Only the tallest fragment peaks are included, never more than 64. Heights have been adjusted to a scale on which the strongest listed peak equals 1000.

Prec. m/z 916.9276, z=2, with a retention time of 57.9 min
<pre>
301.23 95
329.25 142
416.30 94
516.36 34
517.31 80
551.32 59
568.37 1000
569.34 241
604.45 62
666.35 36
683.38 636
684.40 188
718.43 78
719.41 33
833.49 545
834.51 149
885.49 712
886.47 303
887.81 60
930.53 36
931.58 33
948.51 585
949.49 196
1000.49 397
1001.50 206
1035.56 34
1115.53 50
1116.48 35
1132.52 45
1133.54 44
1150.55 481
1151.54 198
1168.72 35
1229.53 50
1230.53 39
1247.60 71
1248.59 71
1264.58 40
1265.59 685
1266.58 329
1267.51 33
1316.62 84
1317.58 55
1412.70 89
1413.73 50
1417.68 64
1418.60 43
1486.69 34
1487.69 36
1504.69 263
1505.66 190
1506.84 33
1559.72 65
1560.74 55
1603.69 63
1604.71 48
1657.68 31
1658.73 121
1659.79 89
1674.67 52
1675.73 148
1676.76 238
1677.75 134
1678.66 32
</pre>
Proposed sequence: (tmt)-VSTSNDDSDDFFVR
Confidence: near certain
Theoretical neutral mass: 1831.8427 Da | Precursor error: -1.1 ppm | Share of listed intensity explained: 90% | Cleavages seen: 13 of 13 | Taxon: Pelagomonas calceolata | Residues whose order the peaks leave open: none
Assignments:
a1 301.23
b1 329.25
b2 416.30
b3 517.31
y4-NH3 551.32
y4 568.37
y4 iso1 569.34
b4 604.45
y5-NH3 666.35
y5 683.38
y5 iso1 684.40
b5 718.43
b5 iso1 719.41
b6 833.49
b6 iso1 834.51
y7 885.49
y7 iso1 886.47
b7-H2O 930.53
b7 948.51
b7 iso1 949.49
y8 1000.49
y8 iso1 1001.50
b8 1035.56
y9 1115.53
y9 iso1 1116.48
b9-H2O 1132.52
b9 1150.55
b9 iso1 1151.54
y10 1229.53
y10 iso1 1230.53
b10-H2O 1247.60
b10-NH3 1248.59
b10 1265.59
b10 iso1 1266.58
y11 1316.62
y11 iso1 1317.58
b11 1412.70
b11 iso1 1413.73
y12 1417.68
y12 iso1 1418.60
y13-H2O 1486.69
y13-NH3 1487.69
y13 1504.69
y13 iso1 1505.66
b12 1559.72
b12 iso1 1560.74
b13 1658.73
b13 iso1 1659.79

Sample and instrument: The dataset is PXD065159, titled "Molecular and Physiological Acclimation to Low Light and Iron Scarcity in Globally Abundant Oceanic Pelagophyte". Organism(s): Pelagomonas calceolata. Peptides were produced with trypsin as the protease. Instrument: LTQ Orbitrap Velos; fragmentation: CID. Fragments were measured at unit resolution, so match them within 0.5 m/z.